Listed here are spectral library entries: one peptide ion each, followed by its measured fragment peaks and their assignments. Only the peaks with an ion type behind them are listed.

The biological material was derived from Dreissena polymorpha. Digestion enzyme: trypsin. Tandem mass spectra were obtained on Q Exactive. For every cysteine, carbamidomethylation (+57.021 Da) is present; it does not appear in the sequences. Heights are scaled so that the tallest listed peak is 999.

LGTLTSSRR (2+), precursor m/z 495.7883
74.061/128 [imm T]
86.097/999 [imm L/I]
112.087/197 [imm R-NH3]
143.118/42 [a2]
159.076/39 [internal GT]
171.113/287 [b2]
175.119/705 [y1]
254.149/237 [b3-H2O]
272.160/341 [b3]
303.669/34 [y5++]
360.211/135 [y6++]
410.735/215 [y7++]
418.249/35 [y3]
430.242/102 [y8-H2O++]
432.222/37 [internal TSSR]
439.246/447 [y8++]
486.782/489 [parent-H2O++]
488.260/179 [y4-NH3]
505.284/103 [y4]
589.306/462 [y5-NH3]
606.329/233 [y5]
702.390/159 [y6-NH3]
719.414/46 [y6]
803.438/63 [y7-NH3]
816.461/101 [b8]
860.461/179 [y8-NH3]
How sure: 0.99

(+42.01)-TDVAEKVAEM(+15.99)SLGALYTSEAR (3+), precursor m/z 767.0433
171.112/45 [internal VA]
173.129/66 [internal SL-CO]
175.119/165 [y1]
185.128/23 [internal AL]
187.108/100 [internal DV-CO]
201.123/55 [internal SL]
215.104/41 [internal DV]
241.082/172 [b2-H2O]
242.150/65 [internal LGA]
246.156/208 [y2]
330.166/206 [a3]
358.162/371 [b3]
375.199/46 [y3]
428.252/60 [internal VAEK]
429.197/231 [b4]
462.230/145 [y4]
558.240/98 [b5]
563.279/356 [y5]
566.763/63 [b10++]
601.276/82 [b11-H2O++]
686.329/62 [b6]
695.336/25 [b13++]
708.328/27 [y6-H2O]
726.343/759 [y6]
785.402/162 [b7]
839.427/365 [y7]
856.445/140 [b8]
910.461/172 [y8]
949.472/46 [y9-H2O]
967.485/999 [y9]
985.485/121 [b9]
1080.563/72 [y10]
1155.549/23 [b11-CH4SO]
1167.599/72 [y11]
1201.542/145 [b11-H2O]
1219.561/104 [b11]
How sure: 0.99

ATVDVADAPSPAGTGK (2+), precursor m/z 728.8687
129.102/230 [y1-H2O]
130.086/46 [y1-NH3]
145.097/173 [a2]
147.113/70 [y1]
155.081/106 [b2-H2O]
171.113/72 [internal VA]
173.092/409 [b2]
173.128/64 [internal TV-CO]
187.108/115 [y2-NH3]
201.123/71 [internal TV]
204.134/83 [y2]
215.103/244 [internal VD]
226.119/75 [internal PAG]
254.150/306 [b3-H2O]
272.161/46 [b3]
286.140/145 [internal DVA]
305.182/74 [y3]
314.171/70 [internal VDV]
316.149/197 [internal TVD]
327.165/65 [internal PAGT]
357.176/47 [internal VADA]
362.203/177 [y4]
369.176/264 [b4-H2O]
387.187/455 [b4]
433.238/44 [y5]
458.258/79 [a5]
468.247/153 [b5-H2O]
486.257/108 [b5]
511.251/71 [internal PSPAGT]
512.280/119 [y6-H2O]
530.294/724 [y6]
539.279/58 [b6-H2O]
617.327/100 [y7]
696.366/125 [y8-H2O]
714.378/999 [y8]
767.405/55 [y9-H2O]
785.416/567 [y9]
882.427/62 [y10-H2O]
900.442/439 [y10]
953.476/50 [y11-H2O]
971.479/676 [y11]
1070.549/159 [y12]
1185.583/160 [y13]
How sure: 0.99

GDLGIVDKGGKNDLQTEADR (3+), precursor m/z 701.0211
171.113/142 [internal LG]
175.119/999 [y1]
244.129/112 [internal DK]
258.144/117 [a3]
286.140/113 [b3]
287.133/118 [y5-H2O++]
315.167/133 [a4]
343.161/567 [b4]
361.182/150 [y3]
490.228/242 [y4]
591.269/592 [y5]
652.321/303 [y12++]
707.355/290 [y13-H2O++]
716.359/421 [y13++]
719.337/468 [y6]
773.875/337 [y14++]
814.408/141 [y7-H2O]
823.408/395 [y15++]
832.410/484 [y7]
908.467/444 [y17++]
947.449/408 [y8]
1061.482/346 [y9]
1303.614/315 [y12]
How sure: 0.99